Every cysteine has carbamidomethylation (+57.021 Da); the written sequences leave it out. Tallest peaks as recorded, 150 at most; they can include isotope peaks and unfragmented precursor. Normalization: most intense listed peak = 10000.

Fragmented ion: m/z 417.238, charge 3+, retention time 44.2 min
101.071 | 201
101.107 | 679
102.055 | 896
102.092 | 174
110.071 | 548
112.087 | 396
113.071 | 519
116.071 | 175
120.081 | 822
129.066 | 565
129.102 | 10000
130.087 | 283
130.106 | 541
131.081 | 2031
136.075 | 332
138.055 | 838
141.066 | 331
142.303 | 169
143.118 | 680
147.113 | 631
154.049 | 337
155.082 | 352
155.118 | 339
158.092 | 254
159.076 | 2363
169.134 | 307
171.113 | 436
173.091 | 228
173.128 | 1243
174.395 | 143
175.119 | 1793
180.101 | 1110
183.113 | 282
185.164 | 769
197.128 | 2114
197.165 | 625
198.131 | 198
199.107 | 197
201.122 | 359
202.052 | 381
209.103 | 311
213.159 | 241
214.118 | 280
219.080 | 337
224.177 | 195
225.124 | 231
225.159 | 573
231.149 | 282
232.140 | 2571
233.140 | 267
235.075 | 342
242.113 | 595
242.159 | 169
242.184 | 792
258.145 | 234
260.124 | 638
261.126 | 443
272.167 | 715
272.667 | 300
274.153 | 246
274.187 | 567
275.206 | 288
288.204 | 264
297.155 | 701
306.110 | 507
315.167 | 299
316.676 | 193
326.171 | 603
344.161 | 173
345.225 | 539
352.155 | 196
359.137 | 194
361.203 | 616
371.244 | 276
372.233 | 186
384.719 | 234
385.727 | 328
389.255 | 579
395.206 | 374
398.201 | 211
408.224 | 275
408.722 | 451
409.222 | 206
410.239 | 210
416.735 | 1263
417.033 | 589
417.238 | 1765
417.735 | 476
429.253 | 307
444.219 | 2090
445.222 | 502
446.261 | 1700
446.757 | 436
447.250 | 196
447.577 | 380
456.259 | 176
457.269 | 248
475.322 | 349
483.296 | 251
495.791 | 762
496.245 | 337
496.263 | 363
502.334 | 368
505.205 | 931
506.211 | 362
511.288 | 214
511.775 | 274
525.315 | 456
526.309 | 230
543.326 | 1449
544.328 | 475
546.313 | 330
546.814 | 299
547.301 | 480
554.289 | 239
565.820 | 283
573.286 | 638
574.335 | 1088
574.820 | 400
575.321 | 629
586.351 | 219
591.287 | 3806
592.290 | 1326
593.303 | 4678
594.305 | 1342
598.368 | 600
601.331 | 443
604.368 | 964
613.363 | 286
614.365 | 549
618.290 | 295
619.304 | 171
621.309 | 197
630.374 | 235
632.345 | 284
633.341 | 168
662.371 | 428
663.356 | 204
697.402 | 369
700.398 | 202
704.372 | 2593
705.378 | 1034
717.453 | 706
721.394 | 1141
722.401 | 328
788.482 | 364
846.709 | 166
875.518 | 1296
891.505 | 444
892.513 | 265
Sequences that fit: {"TGTVGIKPTYGR": 0.90}
Modified residues: none; Formula: C55H92N16O17; Precursor neutral mass: 1248.692 Da; Order taken from the database: G5-I6
Fragment matches: Imm-K (101.11), Imm-R-NH3 (112.09), a2 (131.08), Imm-Y (136.08), b2-H2O (141.07), y1-NH3 (158.09), b2 (159.08), y1 (175.12), y2 (232.14), b3-H2O (242.11), int. GTV (258.15), b3 (260.12), y5(2+) (297.16), int. GTVG (315.17), y6(2+) (361.20), y3 (395.21), b5-H2O (398.20), parent(3+) (417.24), y8(2+) (446.26), y9(2+) (495.79), y4 (496.25), b6-H2O (511.29), y10(2+) (546.31), y10(2+) 13C (546.81), y11-H2O(2+) (565.82), y11(2+) (574.82), y5 (593.30), y5 13C (594.31), y6-NH3 (704.37), y6-NH3 13C (705.38), y6 (721.39), y6 13C (722.40), y8 (891.51), y8 13C (892.51)

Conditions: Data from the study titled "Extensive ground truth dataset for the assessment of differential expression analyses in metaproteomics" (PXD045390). enzyme=trypsin. Spectra from Orbitrap Exploris 480, fragmentation method HCD.